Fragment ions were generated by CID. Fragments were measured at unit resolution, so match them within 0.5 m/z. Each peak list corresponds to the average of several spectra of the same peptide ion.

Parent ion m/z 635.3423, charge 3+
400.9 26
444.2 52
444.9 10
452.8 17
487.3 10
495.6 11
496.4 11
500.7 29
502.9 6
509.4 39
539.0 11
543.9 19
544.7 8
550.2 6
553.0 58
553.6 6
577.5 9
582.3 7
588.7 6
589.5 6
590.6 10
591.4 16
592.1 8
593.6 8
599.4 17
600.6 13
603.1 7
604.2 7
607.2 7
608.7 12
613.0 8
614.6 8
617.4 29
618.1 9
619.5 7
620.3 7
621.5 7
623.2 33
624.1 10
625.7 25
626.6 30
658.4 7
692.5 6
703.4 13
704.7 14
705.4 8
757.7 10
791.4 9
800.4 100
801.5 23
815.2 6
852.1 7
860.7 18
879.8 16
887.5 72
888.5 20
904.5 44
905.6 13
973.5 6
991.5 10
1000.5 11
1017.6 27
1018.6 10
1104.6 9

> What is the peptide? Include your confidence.
AIAVHDPSIISPDQIAEK
Conf.: confident
Other candidates: -

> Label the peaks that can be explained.
400.9 y7++, 444.2 y8++ or b9-H2O++, 452.8 b9++, 509.4 b10++, 553.0 b11++, 607.2 b6+, 703.4 y6+, 791.4 b8+, 800.4 y7+, 801.5 y7+ 13C, 815.2 b16++, 860.7 y16++, 879.8 b17++, 887.5 y8+, 888.5 y8+ 13C, 904.5 b9+, 905.6 b9+ 13C, 1000.5 y9+, 1017.6 b10+, 1018.6 b10+ 13C, 1104.6 b11+

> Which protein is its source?
Copper-transporting ATPase ccc2 (ccc2, O59666), residues 42 to 59.

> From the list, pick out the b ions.
b6, b8, b9, b10, b11, b16 and b17.